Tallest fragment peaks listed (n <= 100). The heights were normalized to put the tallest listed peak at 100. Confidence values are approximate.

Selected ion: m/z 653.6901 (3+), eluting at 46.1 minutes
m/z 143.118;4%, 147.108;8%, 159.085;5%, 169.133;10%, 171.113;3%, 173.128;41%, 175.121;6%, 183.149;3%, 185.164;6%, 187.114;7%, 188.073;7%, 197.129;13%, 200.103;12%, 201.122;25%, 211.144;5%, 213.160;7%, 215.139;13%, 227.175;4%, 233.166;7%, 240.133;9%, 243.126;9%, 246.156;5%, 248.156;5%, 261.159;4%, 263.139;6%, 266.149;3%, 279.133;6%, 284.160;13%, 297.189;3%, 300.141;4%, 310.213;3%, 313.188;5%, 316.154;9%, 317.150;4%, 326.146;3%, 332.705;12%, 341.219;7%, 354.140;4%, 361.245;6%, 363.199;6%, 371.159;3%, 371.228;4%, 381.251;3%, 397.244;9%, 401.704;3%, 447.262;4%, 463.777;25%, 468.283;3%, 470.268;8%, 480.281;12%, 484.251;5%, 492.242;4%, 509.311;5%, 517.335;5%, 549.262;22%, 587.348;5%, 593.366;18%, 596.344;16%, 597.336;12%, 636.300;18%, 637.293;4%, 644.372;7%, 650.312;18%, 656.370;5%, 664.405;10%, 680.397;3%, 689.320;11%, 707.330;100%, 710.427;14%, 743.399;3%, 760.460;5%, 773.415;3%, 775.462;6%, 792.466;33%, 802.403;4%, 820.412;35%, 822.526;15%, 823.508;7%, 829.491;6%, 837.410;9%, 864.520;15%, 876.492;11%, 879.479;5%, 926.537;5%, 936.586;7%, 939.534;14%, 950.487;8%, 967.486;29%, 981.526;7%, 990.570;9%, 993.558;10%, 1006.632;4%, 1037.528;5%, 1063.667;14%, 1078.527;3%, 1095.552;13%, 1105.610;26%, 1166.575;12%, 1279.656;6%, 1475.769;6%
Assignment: VTPVSPVLAQFLGTGETSR [0.99]
Modified residues: none
Calculated mass: 1958.0473 Da
Intensity explained: 45%
Precursor neutral mass: 1958.048 Da
Fragment matches: {"175.121": "y1", "363.199": "y3", "492.242": "y4", "549.262": "y5", "650.312": "y6", "707.330": "y7", "820.412": "y8", "967.486": "y9", "484.251": "y9^2", "1095.552": "y10", "1166.575": "y11", "1279.656": "y12", "1475.769": "y14", "201.122": "b2", "397.244": "b4", "680.397": "b7", "864.520": "b9", "317.150": "y6-17^2", "689.320": "y7-18", "802.403": "y8-18", "401.704": "y8-18^2", "1078.527": "y10-17", "775.462": "b8-18", "173.128": "a2", "266.149": "PVS-18 internal", "284.160": "PVS internal", "310.213": "PVL internal", "313.188": "LAQ internal", "381.251": "PVLA internal", "480.281": "PVSPV internal", "509.311": "PVLAQ internal", "593.366": "PVSPVL internal"}

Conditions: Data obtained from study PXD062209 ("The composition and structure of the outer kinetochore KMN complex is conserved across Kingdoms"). Sample from Arabidopsis thaliana. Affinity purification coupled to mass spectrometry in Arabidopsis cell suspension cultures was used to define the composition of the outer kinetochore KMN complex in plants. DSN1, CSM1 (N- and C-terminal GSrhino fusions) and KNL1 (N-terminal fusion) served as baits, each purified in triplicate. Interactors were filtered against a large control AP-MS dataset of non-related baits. Conditions of this sample: material: cell suspension culture; extract: GSrhino affinity purification, on-bead digest. Enzymatic digestion was performed using trypsin. Source instrument: Q Exactive.